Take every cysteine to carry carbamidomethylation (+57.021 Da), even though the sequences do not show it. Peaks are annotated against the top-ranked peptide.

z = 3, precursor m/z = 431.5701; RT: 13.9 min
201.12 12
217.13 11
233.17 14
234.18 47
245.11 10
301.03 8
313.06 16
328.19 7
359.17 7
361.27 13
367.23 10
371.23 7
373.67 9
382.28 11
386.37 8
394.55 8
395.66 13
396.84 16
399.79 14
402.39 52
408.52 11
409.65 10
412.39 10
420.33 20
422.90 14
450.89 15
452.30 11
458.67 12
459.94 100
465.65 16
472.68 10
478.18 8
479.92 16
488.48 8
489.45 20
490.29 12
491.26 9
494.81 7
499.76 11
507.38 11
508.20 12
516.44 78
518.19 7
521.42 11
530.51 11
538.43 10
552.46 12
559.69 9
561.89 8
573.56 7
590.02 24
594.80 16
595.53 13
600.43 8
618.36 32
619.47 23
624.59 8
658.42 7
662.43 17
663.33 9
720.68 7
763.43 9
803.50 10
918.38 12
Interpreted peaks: 234.18 a2+; 245.11 b2-NH3+ or y4++; 373.67 y6++; 402.39 y3+; 459.94 y8++; 489.45 y4+; 516.44 y9++; 590.02 y10++; 600.43 y5-H2O+; 618.36 y5+; 658.42 b6-NH3+; 803.50 y7+; 918.38 y8+
Hits:
- NFIDGKESVRK	confident
Modifications: none
Chemical formula: C56H93N17O18
Calculated mass: 1291.6884 Da
Backbone bonds with an ion: 8 of 10
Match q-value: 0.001
Protein match: Myosin-11 (nmy-1, Q20641)
Residues: 738-748
Organism: Caenorhabditis elegans
Observed mass: 1291.688 Da

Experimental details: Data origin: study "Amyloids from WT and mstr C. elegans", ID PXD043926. Organism: Caenorhabditis elegans. enzyme=trypsin. The measurements used Orbitrap Fusion Lumos as the mass spectrometer and HCD for fragmentation. MS2 resolution: low (0.5 m/z tolerance).